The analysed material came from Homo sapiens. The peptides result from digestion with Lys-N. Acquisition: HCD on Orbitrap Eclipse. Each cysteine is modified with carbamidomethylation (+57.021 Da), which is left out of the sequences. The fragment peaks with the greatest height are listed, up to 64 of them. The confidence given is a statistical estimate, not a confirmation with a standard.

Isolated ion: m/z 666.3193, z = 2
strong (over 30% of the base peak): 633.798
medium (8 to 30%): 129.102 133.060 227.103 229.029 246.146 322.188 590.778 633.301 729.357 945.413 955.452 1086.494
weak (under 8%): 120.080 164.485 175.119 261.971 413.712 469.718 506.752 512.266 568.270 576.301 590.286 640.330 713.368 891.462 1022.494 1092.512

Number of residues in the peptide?
A total of 11 residues.

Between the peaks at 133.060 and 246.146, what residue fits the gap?
Taking the difference yields 113.086, in agreement with leucine or isoleucine (L/I), residue mass 113.084.

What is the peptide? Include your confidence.
1. KPM(+15.99)EINPEMLN: near certain, 99%

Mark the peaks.
y1 (133.06) | y2 (246.15) | b6 (729.36) | b7^2+ (413.71) | b8 (955.45) | b9 (1086.49) | b8-NH3^2+ (469.72) | b9-CH4SO (1022.49)